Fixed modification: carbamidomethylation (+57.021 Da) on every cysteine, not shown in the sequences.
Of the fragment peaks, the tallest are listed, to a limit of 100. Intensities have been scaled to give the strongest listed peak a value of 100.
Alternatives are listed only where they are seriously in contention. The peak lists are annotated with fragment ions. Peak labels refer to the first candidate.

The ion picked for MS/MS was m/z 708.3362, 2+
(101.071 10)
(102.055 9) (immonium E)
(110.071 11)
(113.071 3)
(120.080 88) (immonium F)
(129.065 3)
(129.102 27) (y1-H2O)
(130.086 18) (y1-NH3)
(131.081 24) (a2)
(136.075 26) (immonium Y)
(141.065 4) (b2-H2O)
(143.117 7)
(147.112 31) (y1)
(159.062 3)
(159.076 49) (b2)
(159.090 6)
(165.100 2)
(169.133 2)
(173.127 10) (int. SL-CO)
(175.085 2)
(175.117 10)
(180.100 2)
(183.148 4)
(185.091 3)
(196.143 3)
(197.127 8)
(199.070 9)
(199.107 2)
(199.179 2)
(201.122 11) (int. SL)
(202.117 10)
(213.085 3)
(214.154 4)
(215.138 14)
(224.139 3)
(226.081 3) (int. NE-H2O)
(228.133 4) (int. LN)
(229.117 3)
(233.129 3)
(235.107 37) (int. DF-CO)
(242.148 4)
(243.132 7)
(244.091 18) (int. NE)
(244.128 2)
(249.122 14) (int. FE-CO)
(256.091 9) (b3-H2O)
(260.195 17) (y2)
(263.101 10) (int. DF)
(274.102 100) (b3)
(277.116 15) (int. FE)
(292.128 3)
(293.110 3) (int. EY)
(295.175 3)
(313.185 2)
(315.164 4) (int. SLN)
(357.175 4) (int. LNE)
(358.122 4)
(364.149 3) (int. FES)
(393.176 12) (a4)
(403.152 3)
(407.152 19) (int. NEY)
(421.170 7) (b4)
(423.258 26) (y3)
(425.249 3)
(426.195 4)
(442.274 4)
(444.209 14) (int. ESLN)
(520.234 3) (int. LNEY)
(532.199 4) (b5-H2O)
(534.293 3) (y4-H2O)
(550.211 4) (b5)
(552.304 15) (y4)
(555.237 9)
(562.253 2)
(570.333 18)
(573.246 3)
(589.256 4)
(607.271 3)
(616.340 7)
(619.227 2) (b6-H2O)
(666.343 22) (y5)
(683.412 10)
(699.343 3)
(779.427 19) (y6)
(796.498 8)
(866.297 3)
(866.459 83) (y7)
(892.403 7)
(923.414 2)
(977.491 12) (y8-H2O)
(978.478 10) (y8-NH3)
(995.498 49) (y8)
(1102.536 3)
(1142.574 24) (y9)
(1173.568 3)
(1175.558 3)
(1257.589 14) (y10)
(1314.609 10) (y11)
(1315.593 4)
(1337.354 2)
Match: TGDFESLNEYLK - high
Molecular formula: C63H94N14O23
Calculated monoisotopic mass: 1414.6616 Da
Intensity explained: 77%
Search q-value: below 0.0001
Measured neutral mass: 1414.658 Da

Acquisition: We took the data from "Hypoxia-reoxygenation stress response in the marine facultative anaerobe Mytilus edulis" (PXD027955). The sample was prepared from Mytilus edulis. Sample details: material: digestive gland mitochondria; extract: phosphoprotein enrichment; treatment: normoxic control. The protease here was trypsin. The mass spectrometer used for acquisition was Q Exactive.